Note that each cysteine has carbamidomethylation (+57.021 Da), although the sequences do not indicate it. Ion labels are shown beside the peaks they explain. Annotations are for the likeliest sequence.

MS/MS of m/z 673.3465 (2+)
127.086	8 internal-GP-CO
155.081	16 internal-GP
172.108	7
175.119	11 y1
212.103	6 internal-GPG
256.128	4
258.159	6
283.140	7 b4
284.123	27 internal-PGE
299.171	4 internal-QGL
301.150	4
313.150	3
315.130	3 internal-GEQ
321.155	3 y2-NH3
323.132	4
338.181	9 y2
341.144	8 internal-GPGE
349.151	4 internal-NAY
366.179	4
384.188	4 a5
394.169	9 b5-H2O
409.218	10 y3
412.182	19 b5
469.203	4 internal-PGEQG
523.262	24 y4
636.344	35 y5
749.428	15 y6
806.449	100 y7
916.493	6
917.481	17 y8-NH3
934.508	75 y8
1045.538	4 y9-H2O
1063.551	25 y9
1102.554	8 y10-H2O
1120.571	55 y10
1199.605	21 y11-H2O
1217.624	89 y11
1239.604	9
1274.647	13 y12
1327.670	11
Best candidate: AGPGEQGLLNAYR (secure, 99%)
Calculated mass: 1344.6786 Da
Intensity explained: 92%
Residues the ladder does not order: none

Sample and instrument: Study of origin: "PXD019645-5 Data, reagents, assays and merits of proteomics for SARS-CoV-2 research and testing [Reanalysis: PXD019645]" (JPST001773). The protease here was trypsin. Instrument used: Orbitrap Fusion Lumos.